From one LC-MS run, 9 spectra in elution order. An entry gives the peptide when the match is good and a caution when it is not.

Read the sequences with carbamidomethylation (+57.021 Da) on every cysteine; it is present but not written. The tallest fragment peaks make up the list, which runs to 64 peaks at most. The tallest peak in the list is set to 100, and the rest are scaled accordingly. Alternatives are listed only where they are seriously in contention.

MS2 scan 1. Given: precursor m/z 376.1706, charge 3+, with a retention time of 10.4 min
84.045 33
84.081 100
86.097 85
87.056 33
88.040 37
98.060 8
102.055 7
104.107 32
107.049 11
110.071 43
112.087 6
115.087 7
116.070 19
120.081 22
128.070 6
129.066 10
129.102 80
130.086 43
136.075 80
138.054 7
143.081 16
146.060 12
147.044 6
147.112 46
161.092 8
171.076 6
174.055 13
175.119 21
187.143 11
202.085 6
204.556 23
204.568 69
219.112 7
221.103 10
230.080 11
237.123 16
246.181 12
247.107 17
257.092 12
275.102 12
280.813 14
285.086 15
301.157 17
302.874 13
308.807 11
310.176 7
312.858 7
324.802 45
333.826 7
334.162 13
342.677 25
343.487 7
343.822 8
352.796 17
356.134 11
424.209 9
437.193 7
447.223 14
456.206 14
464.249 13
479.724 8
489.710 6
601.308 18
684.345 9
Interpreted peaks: 147.112 y1; 246.181 y2; 464.249 y3; 601.308 y4; 301.157 y4^2+; 456.206 y6^2+; 129.102 y1-H2O; 130.086 y1-NH3; 447.223 y3-NH3; 684.345 y5-CH4SO; 424.209 y6-CH4SO^2+; 87.056 a1; 84.081 immonium K-NH3; 110.071 immonium H; 136.075 immonium Y
Best hit: NTYM[+15.9949]HW[+31.9898]VK, probability 90%
Modified residues: oxidation on M4 and dioxidation on W6; Molecular formula: C50H71N13O15S; Monoisotopic mass: 1125.4913 Da; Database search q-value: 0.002

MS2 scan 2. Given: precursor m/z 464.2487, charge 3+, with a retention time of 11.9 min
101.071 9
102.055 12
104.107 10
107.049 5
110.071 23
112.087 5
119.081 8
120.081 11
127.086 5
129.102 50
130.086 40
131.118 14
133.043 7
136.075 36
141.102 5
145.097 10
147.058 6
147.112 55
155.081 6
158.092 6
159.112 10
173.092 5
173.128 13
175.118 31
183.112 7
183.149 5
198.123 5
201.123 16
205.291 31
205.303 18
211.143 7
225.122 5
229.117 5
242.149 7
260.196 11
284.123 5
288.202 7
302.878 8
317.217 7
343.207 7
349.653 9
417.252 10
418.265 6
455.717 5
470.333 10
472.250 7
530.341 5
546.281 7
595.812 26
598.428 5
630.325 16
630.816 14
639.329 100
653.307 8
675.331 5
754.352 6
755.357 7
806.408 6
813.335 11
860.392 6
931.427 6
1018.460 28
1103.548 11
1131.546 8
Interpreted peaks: 147.112 y1; 260.196 y2; 317.217 y3; 159.112 y3^2+; 418.265 y4; 806.408 y7; 546.281 y9^2+; 595.812 y10^2+; 639.329 y11^2+; 201.123 b2; 1131.546 b10; 129.102 y1-H2O; 130.086 y1-NH3; 630.325 y11-H2O^2+; 630.816 y11-NH3^2+; 183.112 b2-H2O; 173.128 a2; 1103.548 a10; 343.207 internal SVR; 472.250 internal SVRE; 101.071 immonium Q; 102.055 immonium E; 112.087 immonium R-NH3
Best hit: ISVREPM[+31.9898]QTGIK, probability 85%; or something else, probability 15%
Modified residues: dioxidation on M7; Molecular formula: C58H103N17O20S; Monoisotopic mass: 1389.7286 Da; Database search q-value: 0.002

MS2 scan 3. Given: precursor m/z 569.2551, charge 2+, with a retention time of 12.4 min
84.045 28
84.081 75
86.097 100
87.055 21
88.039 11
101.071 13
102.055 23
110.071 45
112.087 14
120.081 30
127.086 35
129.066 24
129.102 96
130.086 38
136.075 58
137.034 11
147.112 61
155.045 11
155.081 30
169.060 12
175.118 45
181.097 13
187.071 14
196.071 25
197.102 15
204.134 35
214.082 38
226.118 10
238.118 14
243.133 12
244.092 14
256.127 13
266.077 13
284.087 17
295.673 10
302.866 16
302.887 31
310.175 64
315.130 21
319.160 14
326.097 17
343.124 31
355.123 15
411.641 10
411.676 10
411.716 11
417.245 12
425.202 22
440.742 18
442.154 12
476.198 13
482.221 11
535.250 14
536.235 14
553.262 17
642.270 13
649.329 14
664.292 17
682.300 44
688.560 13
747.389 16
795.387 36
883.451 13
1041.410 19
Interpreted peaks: 147.112 y1; 310.175 y2; 425.202 y3; 553.262 y4; 682.300 y5; 795.387 y6; 214.082 b2; 343.124 b3; 129.102 y1-H2O; 130.086 y1-NH3; 535.250 y4-H2O; 536.235 y4-NH3; 664.292 y5-H2O; 482.221 y8-H2O^2+; 196.071 b2-H2O; 326.097 b3-NH3; 129.066 a1; 315.130 a3; 169.060 internal GE-H2O; 187.071 internal GE; 243.133 internal EL; 244.092 internal QD; 84.045 immonium E-H2O; 84.081 immonium K-NH3; 86.097 immonium L/I; 87.055 immonium N; 88.039 immonium D; 101.071 immonium Q; 102.055 immonium E; 136.075 immonium Y
Best hit: [+42.0106]-NGELEQDYK, probability 80%; or something else, probability 20%

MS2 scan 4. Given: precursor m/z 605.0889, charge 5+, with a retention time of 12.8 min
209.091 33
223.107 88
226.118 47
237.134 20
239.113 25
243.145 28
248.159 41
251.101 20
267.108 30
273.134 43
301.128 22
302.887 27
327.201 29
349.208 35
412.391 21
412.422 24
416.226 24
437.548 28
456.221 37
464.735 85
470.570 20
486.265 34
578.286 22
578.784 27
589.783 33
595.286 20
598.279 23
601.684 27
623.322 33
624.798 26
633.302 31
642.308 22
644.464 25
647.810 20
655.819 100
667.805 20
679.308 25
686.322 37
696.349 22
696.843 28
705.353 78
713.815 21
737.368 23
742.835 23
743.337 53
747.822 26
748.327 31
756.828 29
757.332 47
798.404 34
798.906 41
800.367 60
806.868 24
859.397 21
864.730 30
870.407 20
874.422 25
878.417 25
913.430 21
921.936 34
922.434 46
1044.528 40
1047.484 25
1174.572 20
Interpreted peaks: 248.159 y2; 349.208 y3; 486.265 y4; 623.322 y5; 737.368 y6; 874.422 y7; 1044.528 y9; 655.819 y11^2+; 437.548 y11^3+; 705.353 y12^2+; 470.570 y12^3+; 798.404 y14^2+; 878.417 y15^2+; 921.936 y16^2+; 864.730 y22^3+; 243.145 b2; 464.735 b7^2+; 589.783 b9^2+; 633.302 b10^2+; 756.828 b12^2+; 578.286 y10-H2O^2+; 578.784 y10-NH3^2+; 696.349 y12-H2O^2+; 696.843 y12-NH3^2+; 913.430 y16-NH3^2+; 226.118 b2-NH3; 456.221 b7-NH3^2+; 747.822 b12-H2O^2+; 223.107 internal SY-CO; 237.134 internal VH; 239.113 internal HT; 251.101 internal SY; 267.108 internal HE; 273.134 internal NW-CO; 301.128 internal NW; 748.327 b12-H2O^2+ isotope; 757.332 b12^2+ isotope; 798.906 y14^2+ isotope; 922.434 y16^2+ isotope
Best hit: KNWVERN[+0.9840]SYSCSVVHEGLHNHHTTK isolated at M+1, probability 80%; or KN[+0.9840]WVERNSYSCSVVHEGLHNHHTTK isolated at M+1, probability 10%

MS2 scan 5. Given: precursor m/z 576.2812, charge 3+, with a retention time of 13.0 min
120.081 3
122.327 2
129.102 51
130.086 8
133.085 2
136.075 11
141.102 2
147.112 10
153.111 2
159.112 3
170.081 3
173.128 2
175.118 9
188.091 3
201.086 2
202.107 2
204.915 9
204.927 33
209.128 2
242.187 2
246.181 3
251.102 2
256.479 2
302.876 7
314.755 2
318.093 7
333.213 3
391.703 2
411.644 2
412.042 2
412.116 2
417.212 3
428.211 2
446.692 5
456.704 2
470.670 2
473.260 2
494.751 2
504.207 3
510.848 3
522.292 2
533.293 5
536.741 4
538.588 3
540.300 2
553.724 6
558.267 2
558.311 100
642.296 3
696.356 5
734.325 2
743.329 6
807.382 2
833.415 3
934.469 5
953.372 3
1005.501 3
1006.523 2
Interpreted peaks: 147.112 y1; 246.181 y2; 333.213 y3; 533.293 y5; 696.356 y6; 833.415 y7; 417.212 y7^2+; 934.469 y8; 1005.501 y9; 642.296 y11^2+; 743.329 y13^2+; 807.382 y14^2+; 538.588 y14^3+; 242.187 b2; 129.102 y1-H2O; 130.086 y1-NH3; 734.325 y13-H2O^2+; 136.075 immonium Y
Best hit: LKSDN[+0.9840]YATHYAESVK, probability 95%
Modified residues: deamidation on N5; Molecular formula: C76H115N19O27; Monoisotopic mass: 1725.8210 Da; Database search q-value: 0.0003

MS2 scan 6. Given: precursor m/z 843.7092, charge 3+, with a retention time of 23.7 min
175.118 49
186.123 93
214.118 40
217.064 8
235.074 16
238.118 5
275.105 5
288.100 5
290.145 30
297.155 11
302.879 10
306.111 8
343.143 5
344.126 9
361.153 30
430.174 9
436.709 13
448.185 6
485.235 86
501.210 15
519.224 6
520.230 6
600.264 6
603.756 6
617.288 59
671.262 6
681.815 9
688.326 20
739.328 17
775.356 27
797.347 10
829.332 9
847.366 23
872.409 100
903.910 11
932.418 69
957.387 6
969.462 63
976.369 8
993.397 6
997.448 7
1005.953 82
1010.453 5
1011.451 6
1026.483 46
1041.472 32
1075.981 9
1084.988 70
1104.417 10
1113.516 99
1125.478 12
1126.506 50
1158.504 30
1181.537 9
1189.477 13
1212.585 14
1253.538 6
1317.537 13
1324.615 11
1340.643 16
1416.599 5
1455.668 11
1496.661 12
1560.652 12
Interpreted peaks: 175.118 y1; 290.145 y2; 520.230 y4; 617.288 y5; 688.326 y6; 775.356 y7; 872.409 y8; 436.709 y8^2+; 969.462 y9; 485.235 y9^2+; 1026.483 y10; 1113.516 y11; 1212.585 y12; 1340.643 y13; 739.328 y14^2+; 847.366 y16^2+; 903.910 y17^2+; 932.418 y18^2+; 1005.953 y19^2+; 1041.472 y20^2+; 1084.988 y21^2+; 1158.504 y22^2+; 214.118 b2; 361.153 b3; 448.185 b4; 519.224 b5; 1189.477 b11; 1317.537 b12; 1416.599 b13; 1560.652 b15; 600.264 y5-NH3; 997.448 y19-NH3^2+; 1075.981 y21-H2O^2+; 1126.506 y22-CH4SO^2+; 297.155 b3-CH4SO; 343.143 b3-H2O; 344.126 b3-NH3; 430.174 b4-H2O; 501.210 b5-H2O; 1125.478 b11-CH4SO; 1253.538 b12-CH4SO; 1496.661 b15-CH4SO; 186.123 a2; 217.064 internal M[+15.9949]S-H2O; 235.074 internal M[+15.9949]S; 288.100 internal M[+15.9949]SA-H2O; 306.111 internal M[+15.9949]SA
Best hit: NVM[+15.9949]SAFGLTDDQVSGPPSAPTEDR with a sodium ion in place of a proton (+21.982 Da) (unlocalised), probability 90%

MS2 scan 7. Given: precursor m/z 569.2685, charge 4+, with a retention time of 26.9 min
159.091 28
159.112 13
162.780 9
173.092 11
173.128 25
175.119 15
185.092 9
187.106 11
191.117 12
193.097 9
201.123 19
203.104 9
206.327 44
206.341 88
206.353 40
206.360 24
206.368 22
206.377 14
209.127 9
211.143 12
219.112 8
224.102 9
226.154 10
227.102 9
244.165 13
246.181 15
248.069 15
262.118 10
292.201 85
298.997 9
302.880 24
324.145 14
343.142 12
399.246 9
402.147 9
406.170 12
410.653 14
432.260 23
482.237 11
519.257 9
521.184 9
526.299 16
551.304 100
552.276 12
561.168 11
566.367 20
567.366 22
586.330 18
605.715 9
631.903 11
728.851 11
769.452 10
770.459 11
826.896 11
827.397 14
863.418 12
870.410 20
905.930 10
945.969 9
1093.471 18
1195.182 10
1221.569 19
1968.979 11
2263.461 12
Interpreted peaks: 246.181 y2; 432.260 y3; 863.418 y6; 1093.471 y8; 1221.569 y9; 826.896 y13^2+; 870.410 y14^2+; 905.930 y15^2+; 201.123 b2; 551.304 y4-H2O; 343.142 b3-H2O; 173.128 a2; 159.091 immonium W; 827.397 y13^2+ isotope
Best hit: LSCTASGFNIKDDYMHWVK isolated at M+2, probability 99%
Modified residues: only the fixed ones; Molecular formula: C101H150N26O30S2; Monoisotopic mass: 2271.0453 Da; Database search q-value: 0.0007

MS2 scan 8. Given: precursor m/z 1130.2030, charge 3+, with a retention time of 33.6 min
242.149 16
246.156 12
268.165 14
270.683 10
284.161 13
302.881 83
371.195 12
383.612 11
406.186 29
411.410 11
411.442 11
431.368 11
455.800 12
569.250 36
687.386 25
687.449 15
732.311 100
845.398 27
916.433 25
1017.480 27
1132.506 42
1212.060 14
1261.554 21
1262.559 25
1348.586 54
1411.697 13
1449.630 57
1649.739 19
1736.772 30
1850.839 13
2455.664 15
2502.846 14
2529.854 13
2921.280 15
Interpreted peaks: 246.156 y2; 406.186 y3; 569.250 y4; 732.311 y5; 845.398 y6; 916.433 y7; 1017.480 y8; 1132.506 y9; 1261.554 y10; 1348.586 y11; 1449.630 y12; 1649.739 y14; 1736.772 y15; 268.165 b3-H2O; 242.149 internal LQ; 1262.559 y10 isotope
Best hit: ATITADTSSNTAYLQLSSLTSEDTAIYYCAR isolated at M+1, probability 85%; or something else, probability 15%
Modified residues: only the fixed ones; Molecular formula: C144H227N37O55S; Monoisotopic mass: 3386.5824 Da; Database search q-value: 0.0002

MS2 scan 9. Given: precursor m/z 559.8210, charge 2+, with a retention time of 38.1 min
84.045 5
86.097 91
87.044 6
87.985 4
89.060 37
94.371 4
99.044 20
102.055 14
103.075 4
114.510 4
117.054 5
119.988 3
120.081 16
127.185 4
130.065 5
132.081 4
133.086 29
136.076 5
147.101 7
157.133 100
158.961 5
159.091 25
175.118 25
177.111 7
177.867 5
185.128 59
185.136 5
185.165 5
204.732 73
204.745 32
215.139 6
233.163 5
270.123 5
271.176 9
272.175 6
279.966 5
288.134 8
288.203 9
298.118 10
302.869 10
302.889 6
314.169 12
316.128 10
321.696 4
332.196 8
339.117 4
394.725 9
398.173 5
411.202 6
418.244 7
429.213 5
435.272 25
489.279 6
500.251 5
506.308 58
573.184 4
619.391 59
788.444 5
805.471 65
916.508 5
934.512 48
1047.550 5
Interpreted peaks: 175.118 y1; 288.203 y2; 435.272 y3; 506.308 y4; 619.391 y5; 805.471 y6; 934.512 y7; 185.128 b2; 314.169 b3; 500.251 b4; 271.176 y2-NH3; 418.244 y3-NH3; 489.279 y4-NH3; 788.444 y6-NH3; 394.725 y6-NH3^2+; 916.508 y7-H2O; 157.133 a2; 288.134 internal EW-CO; 298.118 internal EW-H2O; 316.128 internal EW; 332.196 internal LAF; 411.202 internal LEW-H2O; 429.213 internal LEW; 84.045 immonium E-H2O; 86.097 immonium L/I; 102.055 immonium E; 120.081 immonium F; 159.091 immonium W
Best hit: ALEWLAFIR, probability 75%; or something else, probability 25%

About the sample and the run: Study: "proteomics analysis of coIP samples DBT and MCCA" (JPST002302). This one is from Mus musculus. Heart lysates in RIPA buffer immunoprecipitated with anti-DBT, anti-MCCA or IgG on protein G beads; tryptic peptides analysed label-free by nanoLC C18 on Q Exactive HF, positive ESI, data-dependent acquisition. Experimental condition: genotype: wild type; treatment: IgG control pull-down. Proteins were cut into peptides with trypsin. The technique used to fragment the peptides was HCD.